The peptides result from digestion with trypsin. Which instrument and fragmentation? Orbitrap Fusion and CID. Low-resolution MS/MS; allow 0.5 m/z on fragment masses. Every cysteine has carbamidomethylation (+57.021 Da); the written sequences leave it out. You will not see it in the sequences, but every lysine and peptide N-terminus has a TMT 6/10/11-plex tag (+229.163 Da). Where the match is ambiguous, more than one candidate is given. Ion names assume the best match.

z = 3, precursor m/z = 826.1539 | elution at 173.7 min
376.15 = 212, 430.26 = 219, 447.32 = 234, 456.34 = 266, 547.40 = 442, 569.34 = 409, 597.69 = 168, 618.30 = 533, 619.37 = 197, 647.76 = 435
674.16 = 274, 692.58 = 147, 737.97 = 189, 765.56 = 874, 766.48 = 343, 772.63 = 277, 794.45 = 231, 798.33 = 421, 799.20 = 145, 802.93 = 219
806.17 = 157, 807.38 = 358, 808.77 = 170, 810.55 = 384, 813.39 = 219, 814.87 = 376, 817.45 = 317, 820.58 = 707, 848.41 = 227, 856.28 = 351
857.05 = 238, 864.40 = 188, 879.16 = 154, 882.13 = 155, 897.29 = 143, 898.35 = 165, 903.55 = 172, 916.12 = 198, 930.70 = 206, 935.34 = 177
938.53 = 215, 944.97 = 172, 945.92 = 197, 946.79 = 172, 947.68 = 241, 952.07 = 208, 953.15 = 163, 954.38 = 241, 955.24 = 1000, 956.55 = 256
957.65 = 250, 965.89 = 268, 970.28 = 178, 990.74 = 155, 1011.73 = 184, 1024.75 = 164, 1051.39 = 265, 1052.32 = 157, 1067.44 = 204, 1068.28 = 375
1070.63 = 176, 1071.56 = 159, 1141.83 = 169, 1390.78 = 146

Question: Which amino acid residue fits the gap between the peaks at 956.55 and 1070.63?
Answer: Observed 114.08, residue mass 114.04, matched to asparagine (N).

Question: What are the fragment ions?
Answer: 376.15 y1 +K; 547.40 y3 +GN; 618.30 y4 +A; 956.55 y8; 1070.63 y9 +N; 772.63 y13 2+; 856.28 y15 2+ +PA; 954.38 y17 2+ +PV; 456.34 b2 +LI; 569.34 b3 +L; 765.56 b5 +PV; 647.76 b10 2+; 965.89 b17 2+; 1051.39 b19 2+ +GN; 938.53 y8-H2O; 619.37 y4 13C; 766.48 b5 13C

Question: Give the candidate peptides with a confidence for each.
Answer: LILPVPAFNVINGGSHAGNK, 99%

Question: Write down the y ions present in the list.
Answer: y1, y3, y4, y8, y9, y13, y15 and y17.

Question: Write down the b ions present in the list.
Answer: b2, b3, b5, b10, b17 and b19.

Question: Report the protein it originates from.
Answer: Gamma-enolase (ENO2, P09104), residues 143 to 162; number of other genes with the same peptide: 1.